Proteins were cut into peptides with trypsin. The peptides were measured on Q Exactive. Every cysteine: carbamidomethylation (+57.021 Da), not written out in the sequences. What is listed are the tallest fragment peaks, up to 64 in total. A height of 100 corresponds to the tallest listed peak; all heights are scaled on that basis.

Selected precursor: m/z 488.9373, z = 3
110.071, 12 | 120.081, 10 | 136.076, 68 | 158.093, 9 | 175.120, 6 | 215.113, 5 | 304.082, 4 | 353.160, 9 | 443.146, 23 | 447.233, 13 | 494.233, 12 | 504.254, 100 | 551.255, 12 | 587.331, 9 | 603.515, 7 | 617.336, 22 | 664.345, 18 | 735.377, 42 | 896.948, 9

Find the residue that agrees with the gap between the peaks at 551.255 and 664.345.
The match is leucine or isoleucine (L/I): gap 113.090, residue mass 113.084.

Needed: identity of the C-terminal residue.
Arginine (R)

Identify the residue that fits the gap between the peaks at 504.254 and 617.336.
The residue mass of leucine or isoleucine (L/I) is 113.084, which matches the gap of 113.082.

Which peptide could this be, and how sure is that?
DAGHIGIALLGGGTGR
Confidence in the match: 99%
Alternative assignments: n/a

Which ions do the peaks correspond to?
110.071 = H immonium, 158.093 = y1-17, 175.120 = y1, 215.113 = y2-17, 447.233 = y5, 494.233 = b5, 504.254 = y6, 551.255 = b6, 617.336 = y7, 664.345 = b7, 735.377 = b8